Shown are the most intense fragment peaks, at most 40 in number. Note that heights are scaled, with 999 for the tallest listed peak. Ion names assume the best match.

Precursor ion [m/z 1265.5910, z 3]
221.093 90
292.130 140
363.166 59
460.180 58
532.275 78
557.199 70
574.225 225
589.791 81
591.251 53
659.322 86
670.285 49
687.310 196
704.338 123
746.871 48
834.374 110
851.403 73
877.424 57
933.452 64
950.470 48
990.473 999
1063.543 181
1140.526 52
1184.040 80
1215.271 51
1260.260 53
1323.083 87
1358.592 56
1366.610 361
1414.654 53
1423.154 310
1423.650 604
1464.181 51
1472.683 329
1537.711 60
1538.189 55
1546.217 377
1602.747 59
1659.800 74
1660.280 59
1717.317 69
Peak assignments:
221.093 → b2
292.130 → b3
363.166 → b4
460.180 → b5-NH3
532.275 → y8 2+
574.225 → b6-NH3
589.791 → y9 2+
591.251 → b6
687.310 → b7-NH3
704.338 → b7
746.871 → y12 2+
834.374 → b8-NH3
851.403 → b8
877.424 → y14 2+
933.452 → b9-NH3
950.470 → b9
990.473 → y16 2+
1063.543 → b10
1140.526 → y19 2+
1184.040 → y20 2+
1323.083 → y22 2+
1366.610 → y23 2+
1414.654 → y24-NH3 2+
1423.154 → y24 2+
1423.650 → y24 2+ iso1
1464.181 → y25-NH3 2+
1472.683 → y25 2+
1537.711 → y26-NH3 2+
1546.217 → y26 2+
1602.747 → y27 2+
1659.800 → y28 2+
Candidate peptides:
- YGAANNLFVISDYSGQDPENFNSIDNNFYPRPR [99%]
Molecular formula: C169H240N46O55; Calculated mass: 3793.7397 Da; Error: +3.0 ppm; Intensity explained: 90%; Bond coverage: 17 of 32; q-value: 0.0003; Source protein: TonB-dependent receptor plug (Celly_2429, F0RHI0); Protein positions: 985-1017; Organism: Cellulophaga lytica; Specificity: one end was not made by the enzyme

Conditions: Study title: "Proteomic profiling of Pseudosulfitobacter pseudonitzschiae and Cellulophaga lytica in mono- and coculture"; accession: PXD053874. The study's record names Cellulophaga lytica and Pseudosulfitobacter pseudonitzschiae. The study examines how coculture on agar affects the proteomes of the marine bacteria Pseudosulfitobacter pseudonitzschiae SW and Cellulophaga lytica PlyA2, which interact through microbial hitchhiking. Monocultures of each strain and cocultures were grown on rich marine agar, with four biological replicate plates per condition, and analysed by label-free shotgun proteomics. Sample conditions: material: cells from agar colonies; medium: RMAR agar (1.2% agar). Digestion protease: trypsin. Acquisition details: instrument Orbitrap Exploris 480, fragmentation HCD.